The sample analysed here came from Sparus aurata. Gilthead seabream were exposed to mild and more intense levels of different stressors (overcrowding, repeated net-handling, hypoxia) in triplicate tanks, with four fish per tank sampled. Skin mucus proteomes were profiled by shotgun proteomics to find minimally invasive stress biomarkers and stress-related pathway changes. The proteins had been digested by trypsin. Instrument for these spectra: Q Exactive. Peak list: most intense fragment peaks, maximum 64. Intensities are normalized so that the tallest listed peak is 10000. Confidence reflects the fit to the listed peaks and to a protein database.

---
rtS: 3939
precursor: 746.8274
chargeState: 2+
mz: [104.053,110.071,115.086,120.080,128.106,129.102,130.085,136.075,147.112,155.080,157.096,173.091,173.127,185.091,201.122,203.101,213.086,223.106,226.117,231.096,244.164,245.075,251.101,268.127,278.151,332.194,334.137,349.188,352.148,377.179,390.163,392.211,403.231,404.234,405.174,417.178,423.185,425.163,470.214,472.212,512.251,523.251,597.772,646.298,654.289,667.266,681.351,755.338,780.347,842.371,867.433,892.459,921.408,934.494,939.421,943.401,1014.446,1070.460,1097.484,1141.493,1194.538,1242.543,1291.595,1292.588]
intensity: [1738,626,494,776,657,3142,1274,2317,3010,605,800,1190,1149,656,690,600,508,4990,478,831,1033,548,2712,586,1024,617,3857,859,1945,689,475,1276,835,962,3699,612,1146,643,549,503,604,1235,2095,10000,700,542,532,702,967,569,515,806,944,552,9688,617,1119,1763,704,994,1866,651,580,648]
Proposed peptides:
  SYTAMPSTMMGTSK, near certain
Elemental formula: C61H101N15O22S3 | Monoisotopic mass: 1491.6408 Da | Precursor mass error: -0.4 ppm | Matched intensity: 58% | Bond coverage: 10 of 13 | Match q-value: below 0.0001 | Protein match: Neurobeachin (LRBA, A0A671U652) | Protein positions: 1468-1481 | Protein's organism: Sparus aurata | Neutral mass: 1491.640 Da | Residues whose order the peaks leave open: S1-Y2, G11-S13
Marked peaks: y9 = 939.42, a2 = 223.11, b3-H2O = 334.14, b4-H2O = 405.17, y1-H2O = 129.10, y1 = 147.11, b2 = 251.10, imm(Y) = 136.08, b3 = 352.15, y10 = 1070.46, imm(M) = 104.05, y4 = 392.21, y1-NH3 = 130.09, y5 = 523.25, internal-TA = 173.09, b4 = 423.19, y11 = 1141.49, y9-H2O = 921.41, internal-PS-CO = 157.10, y7 = 755.34, y6 = 654.29, internal-PS = 185.09, y12 = 1242.54, internal-MPST = 417.18, internal-TA-H2O = 155.08, y8 = 842.37, y9²⁺ = 470.21
Apparently also in the isolation window: VTPPDDNQLYAMK/2 at m/z 746.36, with b2 = 201.12, y2 = 278.15, y3 = 349.19, y4 = 512.25, y7 = 867.43, y9 = 1097.48, y10 = 1194.54, y11 = 1291.60